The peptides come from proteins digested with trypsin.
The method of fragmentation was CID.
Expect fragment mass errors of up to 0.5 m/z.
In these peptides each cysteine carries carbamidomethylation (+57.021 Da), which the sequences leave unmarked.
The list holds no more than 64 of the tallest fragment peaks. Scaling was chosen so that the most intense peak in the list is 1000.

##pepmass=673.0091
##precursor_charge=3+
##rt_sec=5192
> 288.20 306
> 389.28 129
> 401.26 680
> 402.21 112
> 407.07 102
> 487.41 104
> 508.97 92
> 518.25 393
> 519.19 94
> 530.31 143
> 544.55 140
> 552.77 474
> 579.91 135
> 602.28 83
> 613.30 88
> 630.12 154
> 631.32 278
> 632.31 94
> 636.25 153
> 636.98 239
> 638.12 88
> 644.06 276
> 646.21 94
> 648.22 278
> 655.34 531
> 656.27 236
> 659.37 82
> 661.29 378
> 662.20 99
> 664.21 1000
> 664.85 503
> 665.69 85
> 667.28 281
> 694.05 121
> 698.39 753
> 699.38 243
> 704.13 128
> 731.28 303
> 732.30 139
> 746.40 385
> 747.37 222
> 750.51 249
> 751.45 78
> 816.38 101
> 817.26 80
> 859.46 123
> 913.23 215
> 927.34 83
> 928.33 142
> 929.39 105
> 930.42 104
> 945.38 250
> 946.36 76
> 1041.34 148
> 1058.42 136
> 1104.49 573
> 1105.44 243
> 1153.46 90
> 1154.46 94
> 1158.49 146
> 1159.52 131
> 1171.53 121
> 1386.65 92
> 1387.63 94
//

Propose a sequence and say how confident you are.
M[Oxidation]LLLDEPTNDLDIETLR, near certain, 99%

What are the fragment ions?
- y2, 288.20
- y3, 389.28
- y4, 518.25
- y4+i, 519.19
- b10(2+), 579.91
- b5, 602.28
- y5-H2O, 613.30
- y5, 631.32
- y5+i, 632.31
- b11(2+), 636.25
- y11(2+), 644.06
- parent-H2O(3+), 667.28
- b12(2+), 694.05
- b6, 731.28
- b6+i, 732.30
- y6, 746.40
- y6+i, 747.37
- b13(2+), 750.51
- y7, 859.46
- b10, 1158.49
- b10+i, 1159.52
- y10-H2O, 1171.53
- b12, 1386.65
- b12+i, 1387.63

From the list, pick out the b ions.
b5, b6, b10, b11, b12 and b13.

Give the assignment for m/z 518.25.
The peak at m/z 518.25 is y4: the last 4 residues (ETLR), charge 1+.

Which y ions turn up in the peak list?
y2, y3, y4, y5, y6, y7 and y11.